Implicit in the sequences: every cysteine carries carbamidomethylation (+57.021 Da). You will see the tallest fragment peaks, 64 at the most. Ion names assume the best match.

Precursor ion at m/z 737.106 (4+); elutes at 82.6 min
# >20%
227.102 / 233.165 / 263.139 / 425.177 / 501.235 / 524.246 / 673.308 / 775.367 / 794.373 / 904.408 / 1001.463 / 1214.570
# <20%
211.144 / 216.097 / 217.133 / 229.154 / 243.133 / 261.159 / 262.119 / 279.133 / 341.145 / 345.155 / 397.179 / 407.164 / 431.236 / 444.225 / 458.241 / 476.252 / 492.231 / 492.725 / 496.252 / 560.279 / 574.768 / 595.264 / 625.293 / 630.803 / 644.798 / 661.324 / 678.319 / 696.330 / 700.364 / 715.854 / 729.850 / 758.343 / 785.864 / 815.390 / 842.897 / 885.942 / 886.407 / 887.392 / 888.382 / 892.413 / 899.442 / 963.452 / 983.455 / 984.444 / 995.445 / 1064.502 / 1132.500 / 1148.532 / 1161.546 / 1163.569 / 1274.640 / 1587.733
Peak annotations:
internal PI 211.144
internal NT 216.097
internal EP 227.102
internal IF-CO 233.165
internal IE 243.133
internal IF 261.159
internal PEN 341.145
b12+++ 397.179
b4-H2O 407.164
b4 425.177
y4 431.236
y9-H2O++ 492.231
y9-NH3++ 492.725
a5 496.252
y9++ 501.235
b5 524.246
y5 560.279
y10++ 574.768
b12++ 595.264
b6 625.293
b13++ 644.798
y6 661.324
b14++ 673.308
b7-H2O 678.319
b7 696.330
b15++ 729.850
y7-NH3 758.343
y7 775.367
b16++ 794.373
b17++ 842.897
y8-H2O 886.407
y8-NH3 887.392
b18++ 899.442
y8 904.408
y9-H2O 983.455
y9-NH3 984.444
b10 995.445
y9 1001.463
b11 1132.500
y10 1148.532
b16 1587.733
Peptide: DATHVTAPSDHGVGIEPIFPENTENAAR (prob. 0.99)
Modifications: none
Formula: C126H193N37O45
Backbone bonds with an ion: 19 of 27
Neutral mass: 2944.395 Da

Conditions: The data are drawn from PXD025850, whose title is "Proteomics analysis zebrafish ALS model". The sample under study is from Danio rerio. Experimental condition: material: whole larvae; time: 6 days post fertilization. The digest was prepared with trypsin. For these measurements the instrument was Q Exactive.